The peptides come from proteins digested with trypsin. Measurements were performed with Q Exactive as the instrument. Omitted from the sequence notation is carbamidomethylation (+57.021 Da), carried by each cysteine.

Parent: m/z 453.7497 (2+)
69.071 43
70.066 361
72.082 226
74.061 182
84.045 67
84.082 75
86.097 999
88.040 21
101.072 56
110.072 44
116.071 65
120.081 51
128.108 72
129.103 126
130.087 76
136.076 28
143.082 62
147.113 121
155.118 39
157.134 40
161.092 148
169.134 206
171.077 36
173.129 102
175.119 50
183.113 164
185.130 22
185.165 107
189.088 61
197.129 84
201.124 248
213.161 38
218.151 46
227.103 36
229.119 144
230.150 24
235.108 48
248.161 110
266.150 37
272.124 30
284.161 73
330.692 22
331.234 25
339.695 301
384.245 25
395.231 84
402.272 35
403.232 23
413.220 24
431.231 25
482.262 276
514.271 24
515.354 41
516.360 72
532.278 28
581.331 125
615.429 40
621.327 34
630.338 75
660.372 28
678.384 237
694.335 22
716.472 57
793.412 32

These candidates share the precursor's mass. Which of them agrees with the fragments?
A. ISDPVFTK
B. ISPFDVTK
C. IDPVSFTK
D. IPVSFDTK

Answer: C, IDPVSFTK. Matching b and y ions: 5 for A, 4 for B, 9 for C and 3 for D.

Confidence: secure, 99%
Annotated peaks: 70.07: immonium P, 72.08: immonium V, 74.06: immonium T, 84.08: immonium K-NH3, 86.10: immonium L/I, 88.04: immonium D, 120.08: immonium F, 129.10: y1-H2O, 130.09: y1-NH3, 147.11: y1, 169.13: internal PV-CO, 197.13: internal PV, 201.12: a2, 229.12: b2, 230.15: y2-H2O, 235.11: internal SF, 248.16: y2, 266.15: internal PVS-H2O, 284.16: internal PVS, 330.69: y6-H2O++, 339.70: y6++, 395.23: y3, 431.23: internal PVSF, 482.26: y4, 532.28: internal PVSFT, 581.33: y5, 660.37: y6-H2O, 678.38: y6, 793.41: y7